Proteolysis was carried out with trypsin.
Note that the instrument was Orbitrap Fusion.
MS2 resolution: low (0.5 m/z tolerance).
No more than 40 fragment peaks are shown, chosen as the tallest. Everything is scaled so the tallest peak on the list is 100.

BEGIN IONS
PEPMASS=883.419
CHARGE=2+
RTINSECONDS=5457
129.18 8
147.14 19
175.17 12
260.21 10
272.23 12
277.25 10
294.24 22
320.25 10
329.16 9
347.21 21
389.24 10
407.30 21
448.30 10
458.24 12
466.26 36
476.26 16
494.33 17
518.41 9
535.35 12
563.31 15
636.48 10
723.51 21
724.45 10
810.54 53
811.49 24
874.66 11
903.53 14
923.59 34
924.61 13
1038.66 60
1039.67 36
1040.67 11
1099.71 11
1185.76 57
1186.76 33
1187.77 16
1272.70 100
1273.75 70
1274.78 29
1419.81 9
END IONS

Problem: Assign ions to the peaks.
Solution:
294.24 → y2 +FK
407.30 → y3 +L
535.35 → y4 +Q
636.48 → y5 +T
723.51 → y6 +S
810.54 → y7 +S
923.59 → y8 +L
1038.66 → y9 +D
1185.76 → y10 +F
1272.70 → y11 +S
1419.81 → y12 +F
175.17 → b2 +SS
347.21 → b4 +DG
494.33 → b5 +F
129.18 → y1-H2O
277.25 → y2-NH3
389.24 → y3-H2O
518.41 → y4-NH3
272.23 → b3-H2O
329.16 → b4-H2O
476.26 → b5-H2O
563.31 → b6-H2O
466.26 → a5
147.14 → a2 or y1
874.66 → p-H2O²⁺
724.45 → y6 13C
811.49 → y7 13C
924.61 → y8 13C
1039.67 → y9 13C
1186.76 → y10 13C
1273.75 → y11 13C

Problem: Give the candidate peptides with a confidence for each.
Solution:
1. SSDGFSFDLSSTQLFK, secure

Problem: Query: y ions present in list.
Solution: y2, y3, y4, y5, y6, y7, y8, y9, y10, y11 and y12.

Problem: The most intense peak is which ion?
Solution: The ion y11 accounts for m/z 1272.70: the last 11 residues (SFDLSSTQLFK), charge 1+.